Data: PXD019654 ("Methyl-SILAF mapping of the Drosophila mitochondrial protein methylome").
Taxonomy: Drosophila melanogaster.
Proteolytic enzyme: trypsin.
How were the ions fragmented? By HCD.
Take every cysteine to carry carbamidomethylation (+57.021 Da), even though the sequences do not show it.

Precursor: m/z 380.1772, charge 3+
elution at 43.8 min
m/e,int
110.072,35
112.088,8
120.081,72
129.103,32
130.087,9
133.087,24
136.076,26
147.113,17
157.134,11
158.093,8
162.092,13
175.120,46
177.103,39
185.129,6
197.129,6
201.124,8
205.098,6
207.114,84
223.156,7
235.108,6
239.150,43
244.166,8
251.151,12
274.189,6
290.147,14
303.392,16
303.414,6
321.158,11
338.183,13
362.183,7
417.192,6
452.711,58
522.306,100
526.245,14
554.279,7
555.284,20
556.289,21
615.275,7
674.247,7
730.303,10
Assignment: SFAEREEDR
ID confidence: confident, 99%
Modifications: none | Precursor mass error: +4.1 ppm | Matched intensity: 37% | Backbone bonds with an ion: 5 of 8 | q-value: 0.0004 | Protein's organism: Drosophila melanogaster | Order not fixed by the main ion series: E4-E7
Peak assignments:
175.120 y(1)
290.147 y(2)
417.192 y(6)²⁺
452.711 y(7)²⁺
526.245 y(8)²⁺
235.108 b(2)
158.093 y(1)-NH3
207.114 a(2)
112.088 imm. R-NH3
120.081 imm. F